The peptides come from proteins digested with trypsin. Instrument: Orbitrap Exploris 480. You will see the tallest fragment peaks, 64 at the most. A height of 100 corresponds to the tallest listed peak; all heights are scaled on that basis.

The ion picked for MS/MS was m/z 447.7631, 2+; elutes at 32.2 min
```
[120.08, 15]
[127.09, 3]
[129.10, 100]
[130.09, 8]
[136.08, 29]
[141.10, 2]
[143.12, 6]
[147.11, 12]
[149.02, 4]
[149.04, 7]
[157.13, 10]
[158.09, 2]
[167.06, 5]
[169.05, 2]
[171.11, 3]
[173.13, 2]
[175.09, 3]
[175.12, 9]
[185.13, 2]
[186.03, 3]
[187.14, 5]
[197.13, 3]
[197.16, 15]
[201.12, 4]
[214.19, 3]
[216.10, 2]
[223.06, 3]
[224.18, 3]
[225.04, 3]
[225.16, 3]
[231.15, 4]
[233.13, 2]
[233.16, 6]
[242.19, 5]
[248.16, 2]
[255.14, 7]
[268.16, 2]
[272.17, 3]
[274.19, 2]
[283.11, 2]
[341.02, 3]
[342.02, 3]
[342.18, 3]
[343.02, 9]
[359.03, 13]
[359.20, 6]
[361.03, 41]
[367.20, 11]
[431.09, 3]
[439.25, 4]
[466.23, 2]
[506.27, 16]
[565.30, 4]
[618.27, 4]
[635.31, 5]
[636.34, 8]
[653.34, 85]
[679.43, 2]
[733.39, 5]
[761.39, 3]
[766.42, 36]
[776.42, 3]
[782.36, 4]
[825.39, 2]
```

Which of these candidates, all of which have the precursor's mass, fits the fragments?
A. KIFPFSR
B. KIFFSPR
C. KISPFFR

Answer: B
Compare the matched b and y ions: 5 for A, 7 for B and 4 for C.

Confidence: firm
What each peak is:
m/z 653.34: y5
m/z 766.42: y6
m/z 506.27: y4
m/z 120.08: immonium F
m/z 175.12: y1
m/z 255.14: y2-NH3
m/z 359.20: y3
m/z 242.19: b2
m/z 439.25: parent-NH3++
m/z 225.16: b2-NH3
m/z 224.18: b2-H2O
m/z 342.18: y3-NH3
m/z 214.19: a2
m/z 272.17: y2
m/z 158.09: y1-NH3